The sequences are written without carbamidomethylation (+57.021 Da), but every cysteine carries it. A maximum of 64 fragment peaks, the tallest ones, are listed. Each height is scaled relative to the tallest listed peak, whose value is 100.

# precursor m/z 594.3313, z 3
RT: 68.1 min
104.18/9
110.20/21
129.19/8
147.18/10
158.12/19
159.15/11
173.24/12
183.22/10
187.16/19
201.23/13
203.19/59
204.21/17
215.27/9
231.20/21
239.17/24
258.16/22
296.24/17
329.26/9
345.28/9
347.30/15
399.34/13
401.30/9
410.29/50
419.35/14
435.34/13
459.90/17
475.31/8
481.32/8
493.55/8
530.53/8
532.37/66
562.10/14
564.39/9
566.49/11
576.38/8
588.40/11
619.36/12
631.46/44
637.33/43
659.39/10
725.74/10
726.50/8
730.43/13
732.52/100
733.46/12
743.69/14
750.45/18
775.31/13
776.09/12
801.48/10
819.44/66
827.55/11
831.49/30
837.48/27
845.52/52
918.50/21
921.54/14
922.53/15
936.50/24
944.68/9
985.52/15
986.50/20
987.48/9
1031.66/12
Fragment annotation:
147.18 y1 +K
347.30 y3 +SL
475.31 y4 +Q
532.37 y5 +G
631.46 y6 +V
732.52 y7 +T
845.52 y8 +L
944.68 y9 +V
1031.66 y10 +S
239.17 b2 +HT
435.34 b4 +PV
637.33 b6 +SD
750.45 b7 +I
837.48 b8 +S
419.35 b8²⁺
936.50 b9 +V
129.19 y1-H2O
329.26 y3-H2O
619.36 b6-H2O
819.44 b8-H2O
410.29 b8-H2O²⁺
918.50 b9-H2O
459.90 b9-H2O²⁺
588.40 precursor-H2O³⁺
110.20 immonium H
733.46 y7 M+1
Call: HTPVSDISVLTVGQSLK (99%)
Modifications: none; Chemical formula: C78H133N21O26; Precursor error: -0.6 ppm; Explained intensity: 57%; Bonds covered: 12 of 16; Residues whose order the peaks leave open: H1-T2, P3-V4, S5-D6, S15-L16

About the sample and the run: The material is from Salmonella phage SPN3US. Experimental condition: material: cells; medium: M9CA medium with glucose. Digested with trypsin. The experiment used Orbitrap Fusion Lumos as its mass spectrometer. Low-resolution MS/MS; allow 0.5 m/z on fragment masses.